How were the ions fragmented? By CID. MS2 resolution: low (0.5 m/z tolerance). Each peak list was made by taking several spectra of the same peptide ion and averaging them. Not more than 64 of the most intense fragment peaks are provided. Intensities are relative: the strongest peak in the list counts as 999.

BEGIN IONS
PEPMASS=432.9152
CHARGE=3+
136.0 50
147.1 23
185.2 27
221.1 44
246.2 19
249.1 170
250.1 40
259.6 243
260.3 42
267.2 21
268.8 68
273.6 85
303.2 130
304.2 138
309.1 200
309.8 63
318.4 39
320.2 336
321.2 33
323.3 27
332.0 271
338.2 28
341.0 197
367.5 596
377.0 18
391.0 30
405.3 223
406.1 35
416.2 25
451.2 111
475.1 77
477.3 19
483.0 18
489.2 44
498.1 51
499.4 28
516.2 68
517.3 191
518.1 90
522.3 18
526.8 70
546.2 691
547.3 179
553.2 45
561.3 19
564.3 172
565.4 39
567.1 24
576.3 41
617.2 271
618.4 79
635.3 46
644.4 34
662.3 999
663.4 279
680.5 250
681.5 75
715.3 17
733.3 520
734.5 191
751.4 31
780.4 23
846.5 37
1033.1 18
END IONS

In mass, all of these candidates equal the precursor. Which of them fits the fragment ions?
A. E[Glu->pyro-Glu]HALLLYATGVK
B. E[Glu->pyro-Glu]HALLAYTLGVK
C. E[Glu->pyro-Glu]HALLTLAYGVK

Answer B: E[Glu->pyro-Glu]HALLAYTLGVK.

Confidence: 99%
Labelled peaks:
| m/z | ion |
|---|---|
| 136.0 | Y immonium |
| 147.1 | y1 |
| 221.1 | a2 |
| 246.2 | y2 |
| 249.1 | b2 |
| 259.6 | y5(2+) |
| 273.6 | b5(2+) |
| 303.2 | y3 |
| 309.1 | b6(2+) |
| 320.2 | b3 |
| 341.0 | y6(2+) |
| 367.5 | y7-H2O(2+) |
| 391.0 | b7(2+) |
| 405.3 | a4 |
| 416.2 | y4 |
| 499.4 | y5-H2O |
| 517.3 | y5 |
| 546.2 | b5 |
| 547.3 | b5 M+1 |
| 617.2 | b6 |
| 680.5 | y6 |
| 681.5 | y6 M+1 |
| 751.4 | y7 |
| 780.4 | b7 |
| 846.5 | y8-H2O |